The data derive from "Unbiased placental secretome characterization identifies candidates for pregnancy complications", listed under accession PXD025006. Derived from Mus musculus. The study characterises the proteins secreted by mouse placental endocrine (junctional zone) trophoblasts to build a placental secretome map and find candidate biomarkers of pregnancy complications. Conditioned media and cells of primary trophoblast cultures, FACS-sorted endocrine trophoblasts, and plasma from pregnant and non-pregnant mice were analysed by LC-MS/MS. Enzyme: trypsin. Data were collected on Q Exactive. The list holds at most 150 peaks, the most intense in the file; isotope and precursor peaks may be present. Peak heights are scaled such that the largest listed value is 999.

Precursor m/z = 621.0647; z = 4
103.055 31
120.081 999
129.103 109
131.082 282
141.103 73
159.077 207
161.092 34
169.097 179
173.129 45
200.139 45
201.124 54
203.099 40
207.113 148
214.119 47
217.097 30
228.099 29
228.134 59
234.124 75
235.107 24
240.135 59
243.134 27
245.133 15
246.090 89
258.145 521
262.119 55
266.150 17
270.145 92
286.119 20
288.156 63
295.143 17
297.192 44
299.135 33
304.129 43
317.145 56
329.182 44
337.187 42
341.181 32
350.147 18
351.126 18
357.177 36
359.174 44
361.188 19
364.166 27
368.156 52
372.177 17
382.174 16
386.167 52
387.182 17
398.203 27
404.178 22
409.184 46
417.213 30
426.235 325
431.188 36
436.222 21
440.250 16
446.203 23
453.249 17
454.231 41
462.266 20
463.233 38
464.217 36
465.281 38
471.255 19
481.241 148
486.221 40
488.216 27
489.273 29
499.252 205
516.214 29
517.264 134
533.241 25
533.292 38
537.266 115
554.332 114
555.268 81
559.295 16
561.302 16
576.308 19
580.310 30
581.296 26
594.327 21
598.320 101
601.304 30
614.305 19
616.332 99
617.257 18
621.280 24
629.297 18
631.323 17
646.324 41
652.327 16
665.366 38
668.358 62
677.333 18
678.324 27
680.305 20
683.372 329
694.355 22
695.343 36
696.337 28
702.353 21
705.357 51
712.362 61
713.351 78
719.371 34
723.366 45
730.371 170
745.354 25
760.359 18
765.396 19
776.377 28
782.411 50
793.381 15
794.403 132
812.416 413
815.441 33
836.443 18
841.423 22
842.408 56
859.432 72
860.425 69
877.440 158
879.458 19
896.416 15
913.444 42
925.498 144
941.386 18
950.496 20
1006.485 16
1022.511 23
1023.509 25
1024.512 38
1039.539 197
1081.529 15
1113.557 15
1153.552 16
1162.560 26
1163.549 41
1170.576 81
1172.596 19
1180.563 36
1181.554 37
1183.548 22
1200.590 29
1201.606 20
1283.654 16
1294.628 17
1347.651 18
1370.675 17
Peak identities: 161.092 -> y2+, 258.145 -> y3+, 329.182 -> y4+, 426.235 -> y5+, 554.332 -> y6+, 683.372 -> y7+, 812.416 -> y8+, 925.498 -> y9+, 1039.539 -> y10+, 1170.576 -> y11+, 1283.654 -> y12+, 159.077 -> b2+, 317.145 -> b4+, 404.178 -> b5+, 517.264 -> b6+, 616.332 -> b7+, 730.371 -> b8+, 877.440 -> b9+, 1024.512 -> b10+, 240.135 -> y3-H2O+, 665.366 -> y7-H2O+, 794.403 -> y8-H2O+, 398.203 -> y8-NH3++, 1022.511 -> y10-NH3+, 1153.552 -> y11-NH3+, 677.333 -> y13-NH3++, 299.135 -> b4-H2O+, 386.167 -> b5-H2O+, 499.252 -> b6-H2O+, 598.320 -> b7-H2O+, 712.362 -> b8-H2O+, 713.351 -> b8-NH3+, 859.432 -> b9-H2O+, 1180.563 -> b12-H2O+, 1181.554 -> b12-NH3+, 1294.628 -> b13-NH3+, 131.082 -> a2+, 141.103 -> int PA-CO, 169.097 -> int PA, 173.129 -> int SL-CO, 200.139 -> int NL-CO, 201.124 -> int SL, 207.113 -> int FS-CO, 214.119 -> int VN, 217.097 -> int FS-H2O, 228.134 -> int NL, 234.124 -> int NF-CO, 235.107 -> int FS, 243.134 -> int LE, 245.133 -> int LM, 246.090 -> int MN, 262.119 -> int NF, 266.150 -> int PAP, 270.145 -> int SSL-H2O, 288.156 -> int SSL, 295.143 -> int FF, 297.192 -> int KPA, 337.187 -> int PAPA, 357.177 -> int NLE, 359.174 -> int LMN, 361.188 -> int VNF, 364.166 -> int FFS-H2O, 372.177 -> int LEE, 382.174 -> int FFS, 409.184 -> int NFF, 486.221 -> int NLEE, 488.216 -> int MNLE, 120.081 -> immonium F, 1023.509 -> y10-NH3+ M+1
Best candidate: SAGTSLVNFFSSLMNLEEKPAPAA - 99%
Elemental formula: C110H173N27O36S
Matched intensity: 73%
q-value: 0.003
Protein match: Apolipoprotein A-II (Apoa2, P09813)